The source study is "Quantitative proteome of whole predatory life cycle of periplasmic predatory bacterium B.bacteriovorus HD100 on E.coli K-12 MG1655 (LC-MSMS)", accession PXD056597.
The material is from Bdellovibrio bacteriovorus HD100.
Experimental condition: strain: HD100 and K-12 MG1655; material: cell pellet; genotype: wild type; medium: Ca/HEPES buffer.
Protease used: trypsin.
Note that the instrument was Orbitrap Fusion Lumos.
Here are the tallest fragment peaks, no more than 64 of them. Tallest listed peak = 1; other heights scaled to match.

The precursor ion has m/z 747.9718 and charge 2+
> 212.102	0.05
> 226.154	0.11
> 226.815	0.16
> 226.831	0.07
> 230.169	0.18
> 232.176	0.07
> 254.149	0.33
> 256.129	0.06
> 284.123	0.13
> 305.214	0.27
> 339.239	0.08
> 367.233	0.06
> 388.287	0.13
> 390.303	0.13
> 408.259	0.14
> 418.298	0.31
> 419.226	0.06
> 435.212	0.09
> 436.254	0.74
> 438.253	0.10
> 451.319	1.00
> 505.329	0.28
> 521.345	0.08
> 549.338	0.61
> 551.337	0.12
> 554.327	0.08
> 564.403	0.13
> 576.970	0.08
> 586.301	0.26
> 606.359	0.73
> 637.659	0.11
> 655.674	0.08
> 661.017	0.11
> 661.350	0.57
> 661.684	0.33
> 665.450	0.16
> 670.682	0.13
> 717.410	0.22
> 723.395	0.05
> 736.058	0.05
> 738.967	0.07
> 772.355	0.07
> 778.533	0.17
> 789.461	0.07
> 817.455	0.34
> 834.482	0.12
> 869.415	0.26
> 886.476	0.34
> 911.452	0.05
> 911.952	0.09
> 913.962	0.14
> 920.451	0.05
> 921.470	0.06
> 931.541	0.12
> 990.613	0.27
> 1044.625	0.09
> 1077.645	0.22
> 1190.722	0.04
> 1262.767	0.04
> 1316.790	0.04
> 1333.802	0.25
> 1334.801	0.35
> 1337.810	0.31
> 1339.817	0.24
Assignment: [TMTpro]-LSPDLTLK[TMTpro] (confidence 99%)
Chemical formula: C56[13C]14H121N11[15N]4O19 | Error: -1.6 ppm | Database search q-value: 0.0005 | Stretches of unproven order: P3-D4
Annotation: {"451.319": "y1", "418.298": "b1", "505.329": "b2", "990.613": "y6", "305.214": "intact tag", "717.410": "b4", "1077.645": "y7", "778.533": "y4", "665.450": "y3", "564.403": "y2", "390.303": "a1", "931.541": "b6", "1044.625": "b7", "738.967": "precursor-H2O 2+"}